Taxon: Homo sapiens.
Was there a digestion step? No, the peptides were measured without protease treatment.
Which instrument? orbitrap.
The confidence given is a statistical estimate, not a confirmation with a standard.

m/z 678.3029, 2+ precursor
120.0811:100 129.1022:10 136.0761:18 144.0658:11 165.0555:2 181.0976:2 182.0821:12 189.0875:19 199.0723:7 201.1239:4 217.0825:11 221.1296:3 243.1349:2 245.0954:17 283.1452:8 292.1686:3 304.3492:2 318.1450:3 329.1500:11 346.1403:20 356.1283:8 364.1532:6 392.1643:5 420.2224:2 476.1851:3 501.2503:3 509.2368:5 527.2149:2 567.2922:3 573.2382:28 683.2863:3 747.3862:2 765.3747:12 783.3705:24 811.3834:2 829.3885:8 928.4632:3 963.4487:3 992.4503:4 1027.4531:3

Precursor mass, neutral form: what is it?
Take the m/z, subtract 1.00728, multiply what remains by 2, and you get 1354.591 Da.

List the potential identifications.
1. DTFYKQPM(+15.99)FY | confident, 99%

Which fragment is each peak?
120.0811 (Imm-F), 136.0761 (Imm-Y), 182.0821 (y1), 189.0875 (a2), 199.0723 (b2-18), 217.0825 (b2), 245.0954 (int PM(+15.99)), 292.1686 (int YK), 329.1500 (y2), 346.1403 (b3-18), 364.1532 (b3), 392.1643 (int PM(+15.99)F), 420.2224 (int YKQ), 476.1851 (y3), 501.2503 (int KQPM(+15.99)), 509.2368 (y4-64), 527.2149 (b4), 567.2922 (int FYKQ), 573.2382 (y4), 783.3705 (b6), 829.3885 (y6), 928.4632 (y7-64), 992.4503 (y7), 1027.4531 (b8)

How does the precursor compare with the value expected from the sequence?
Error +0.6 ppm vs. calculated m/z 678.3025.

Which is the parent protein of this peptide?
Lysosomal acid glucosylceramidase (GBA1, P04062), residues 448 to 457.